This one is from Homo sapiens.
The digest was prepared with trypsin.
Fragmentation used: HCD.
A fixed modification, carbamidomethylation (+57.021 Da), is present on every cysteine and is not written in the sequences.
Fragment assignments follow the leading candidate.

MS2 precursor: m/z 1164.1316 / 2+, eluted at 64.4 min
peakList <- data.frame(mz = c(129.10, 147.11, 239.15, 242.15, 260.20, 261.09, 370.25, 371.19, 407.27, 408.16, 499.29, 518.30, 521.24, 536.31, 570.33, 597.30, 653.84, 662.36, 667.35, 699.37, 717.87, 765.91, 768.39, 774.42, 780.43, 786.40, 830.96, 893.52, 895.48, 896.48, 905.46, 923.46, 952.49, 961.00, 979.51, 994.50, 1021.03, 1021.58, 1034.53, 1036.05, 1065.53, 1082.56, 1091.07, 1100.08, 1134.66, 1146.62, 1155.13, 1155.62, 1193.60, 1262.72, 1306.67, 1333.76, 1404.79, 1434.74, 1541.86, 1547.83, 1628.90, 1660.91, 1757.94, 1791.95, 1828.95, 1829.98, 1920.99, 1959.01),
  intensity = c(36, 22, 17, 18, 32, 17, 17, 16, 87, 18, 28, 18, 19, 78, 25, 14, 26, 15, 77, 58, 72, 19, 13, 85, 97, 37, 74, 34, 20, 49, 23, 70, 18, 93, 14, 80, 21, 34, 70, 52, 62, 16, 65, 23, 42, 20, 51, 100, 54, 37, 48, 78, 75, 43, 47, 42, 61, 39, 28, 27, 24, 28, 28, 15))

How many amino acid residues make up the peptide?
The peptide has 20 residues.

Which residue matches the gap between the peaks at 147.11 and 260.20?
The match is leucine or isoleucine (L/I): gap 113.09, residue mass 113.08.

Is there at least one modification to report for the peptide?
No.

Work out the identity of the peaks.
{"147.11": "y1+ +K", "260.20": "y2+ +L", "407.27": "y3+ +F", "536.31": "y4+ +E", "667.35": "y5+ +M", "780.43": "y6+ +L", "893.52": "y7+ +I", "1021.58": "y8+ +Q", "1134.66": "y9+ +L", "1262.72": "y10+ +Q", "1333.76": "y11+ +A", "1404.79": "y12+ +A", "1541.86": "y13+ +H", "1628.90": "y14+ +S", "1757.94": "y15+ +E", "1828.95": "y16+ +A", "979.51": "y17++ +E", "1036.05": "y18++ +L", "1100.08": "y19++ +Q", "370.25": "b3+ +KQL", "499.29": "b4+ +E", "570.33": "b5+ +A", "699.37": "b6+ +E", "786.40": "b7+ +S", "923.46": "b8+ +H", "994.50": "b9+ +A", "1065.53": "b10+ +A", "1193.60": "b11+ +Q", "597.30": "b11++", "1306.67": "b12+ +L", "653.84": "b12++", "1434.74": "b13+ +Q", "717.87": "b13++", "1547.83": "b14+ +I", "774.42": "b14++", "1660.91": "b15+ +L", "830.96": "b15++", "1791.95": "b16+ +M", "896.48": "b16++", "1920.99": "b17+ +E", "961.00": "b17++", "1034.53": "b18++ +F", "1091.07": "b19++ +L", "129.10": "y1-H2O+", "518.30": "y4-H2O+", "239.15": "b2-H2O+", "768.39": "b7-H2O+", "905.46": "b8-H2O+", "765.91": "b14-NH3++", "952.49": "b17-NH3++", "1082.56": "b19-NH3++", "1155.13": "p-H2O++", "1155.62": "p-NH3++", "242.15": "QL internal", "261.09": "ME internal", "371.19": "QLE internal", "408.16": "MEF internal", "521.24": "LMEF internal"}

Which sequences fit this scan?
{"KQLEAESHAAQLQILMEFLK": "99%"}

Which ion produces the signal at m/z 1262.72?
Identity of m/z 1262.72: y10+ - the last 10 residues (QLQILMEFLK), charge 1+.

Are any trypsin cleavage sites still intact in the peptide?
Missed sites: 1, after K1.

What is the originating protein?
E3 ubiquitin-protein ligase COP1 (COP1, Q8NHY2), residues 250 to 269.